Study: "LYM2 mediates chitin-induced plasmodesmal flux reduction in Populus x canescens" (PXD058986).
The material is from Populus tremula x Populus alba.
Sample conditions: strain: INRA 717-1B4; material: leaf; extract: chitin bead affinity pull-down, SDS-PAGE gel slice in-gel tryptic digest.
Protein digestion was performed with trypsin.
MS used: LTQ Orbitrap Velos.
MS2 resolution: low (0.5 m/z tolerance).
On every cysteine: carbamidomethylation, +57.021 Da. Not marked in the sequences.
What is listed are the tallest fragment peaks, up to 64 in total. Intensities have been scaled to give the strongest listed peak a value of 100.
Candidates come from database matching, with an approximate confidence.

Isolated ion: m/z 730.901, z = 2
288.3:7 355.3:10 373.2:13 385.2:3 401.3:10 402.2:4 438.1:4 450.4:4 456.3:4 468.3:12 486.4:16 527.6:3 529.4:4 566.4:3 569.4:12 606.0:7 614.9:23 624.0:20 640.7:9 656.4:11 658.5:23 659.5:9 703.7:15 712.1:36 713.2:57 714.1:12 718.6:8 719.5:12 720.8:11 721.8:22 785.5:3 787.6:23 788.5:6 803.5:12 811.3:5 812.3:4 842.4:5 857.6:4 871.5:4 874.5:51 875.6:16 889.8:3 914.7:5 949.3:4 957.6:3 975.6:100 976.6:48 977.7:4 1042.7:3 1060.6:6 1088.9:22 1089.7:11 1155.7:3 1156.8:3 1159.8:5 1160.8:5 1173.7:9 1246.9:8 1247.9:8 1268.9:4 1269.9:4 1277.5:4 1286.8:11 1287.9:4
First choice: ITSAITSEEQLLR
Assignment confidence: firm
Mods: none; Elemental formula: C62H109N17O23; Calculated monoisotopic mass: 1459.7882 Da; Explained intensity: 64%; Observed mass: 1459.787 Da; Order not shown by the fragments: I1-T2
Peak labels: 288.3 = y2; 401.3 = y3; 529.4 = y4; 658.5 = y5; 787.6 = y6; 874.5 = y7; 975.6 = y8; 1159.8 = y10; 1246.9 = y11; 624.0 = y11++; 373.2 = b4; 486.4 = b5; 803.5 = b8; 1060.6 = b10; 1173.7 = b11; 1286.8 = b12; 857.6 = y7-NH3; 957.6 = y8-H2O; 614.9 = y11-H2O++; 355.3 = b4-H2O; 468.3 = b5-H2O; 569.4 = b6-H2O; 656.4 = b7-H2O; 785.5 = b8-H2O; 1042.7 = b10-H2O; 1155.7 = b11-H2O; 721.8 = precursor-H2O++; 402.2 = y3 isotope; 659.5 = y5 isotope; 788.5 = y6 isotope; 875.6 = y7 isotope; 976.6 = y8 isotope; 1287.9 = b12 isotope